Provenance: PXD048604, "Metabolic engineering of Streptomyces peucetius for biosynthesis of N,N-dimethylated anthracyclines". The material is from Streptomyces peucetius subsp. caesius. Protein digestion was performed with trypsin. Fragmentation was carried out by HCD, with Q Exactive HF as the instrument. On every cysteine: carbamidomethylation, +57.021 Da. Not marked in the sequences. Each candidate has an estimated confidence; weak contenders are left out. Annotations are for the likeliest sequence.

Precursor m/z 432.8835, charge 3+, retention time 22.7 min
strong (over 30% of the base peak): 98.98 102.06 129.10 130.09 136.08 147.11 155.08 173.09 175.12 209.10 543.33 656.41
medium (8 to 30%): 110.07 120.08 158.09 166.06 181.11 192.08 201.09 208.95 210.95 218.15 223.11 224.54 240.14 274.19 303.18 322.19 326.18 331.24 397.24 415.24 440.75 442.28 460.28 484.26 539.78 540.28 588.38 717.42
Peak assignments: 147.11 [y1]; 218.15 [y2]; 331.24 [y3]; 460.28 [y4]; 588.38 [y5]; 717.42 [y6]; 440.75 [y7^2]; 484.26 [y8^2]; 201.09 [b2]; 129.10 [y1-H2O]; 130.09 [y1-NH3]; 539.78 [y9-H2O^2]; 173.09 [a2]; 102.06 [imm(E)]; 136.08 [imm(Y)]; 540.28 [y9-H2O^2 iso1]
Putative IDs:
* AEESYEKEIAK (99%)
Chemical formula: C56H89N13O22; Monoisotopic mass: 1295.6245 Da; Bonds covered: 9 of 10; Observed mass: 1295.629 Da; Order not shown by the fragments: A1-E2